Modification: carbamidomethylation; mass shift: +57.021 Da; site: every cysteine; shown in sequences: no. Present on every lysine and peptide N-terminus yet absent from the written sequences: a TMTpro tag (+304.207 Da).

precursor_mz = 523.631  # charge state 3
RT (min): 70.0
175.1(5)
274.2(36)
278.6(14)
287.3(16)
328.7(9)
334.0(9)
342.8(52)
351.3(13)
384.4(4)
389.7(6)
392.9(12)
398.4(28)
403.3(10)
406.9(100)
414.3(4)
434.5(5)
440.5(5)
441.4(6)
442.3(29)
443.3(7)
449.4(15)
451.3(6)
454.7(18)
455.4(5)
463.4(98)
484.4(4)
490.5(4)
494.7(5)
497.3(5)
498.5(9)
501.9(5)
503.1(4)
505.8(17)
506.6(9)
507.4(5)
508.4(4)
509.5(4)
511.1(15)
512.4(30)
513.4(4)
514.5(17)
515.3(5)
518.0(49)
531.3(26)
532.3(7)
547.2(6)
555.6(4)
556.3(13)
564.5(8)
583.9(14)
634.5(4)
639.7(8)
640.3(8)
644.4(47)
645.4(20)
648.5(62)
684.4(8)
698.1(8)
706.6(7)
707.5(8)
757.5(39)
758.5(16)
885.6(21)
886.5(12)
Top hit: HNQQLIQEVR, confident
Matched intensity: 67%
Bonds covered: 9 of 9
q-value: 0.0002
Protein match: CDK5 regulatory subunit-associated protein 2 (CDK5RAP2, Q96SN8)
Residues: 1518-1527
Taxon: Homo sapiens
Residues whose order the peaks leave open: none
Ion assignments: y1 at 175.1; y2 at 274.2; y3 at 403.3; y4 at 531.3; y5 at 644.4; y6 at 757.5; y7 at 885.6; y9^2+ at 564.5; b1 at 442.3; b2 at 556.3; b2^2+ at 278.6; b3 at 684.4; b3^2+ at 342.8; b4^2+ at 406.9; b5^2+ at 463.4; b7^2+ at 583.9; b8^2+ at 648.5; b9^2+ at 698.1; y8-H2O^2+ at 498.5; a1 at 414.3; parent-H2O^3+ at 518.0; y4 13C at 532.3; y5 13C at 645.4; y6 13C at 758.5; y7 13C at 886.5

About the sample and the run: Derived from Homo sapiens. Experimental condition: strain: HEK293A; material: cells; extract: streptavidin pulldown of biotinylated proteins; multiplexed conditions: Galphaq(Q209L)-TurboID, Galphaq(wild type)-TurboID, TurboID-CaaX control. Protein cleavage by trypsin. Instrument and fragmentation method: Orbitrap Fusion, CID. The fragment scans are low resolution (about ±0.5 m/z).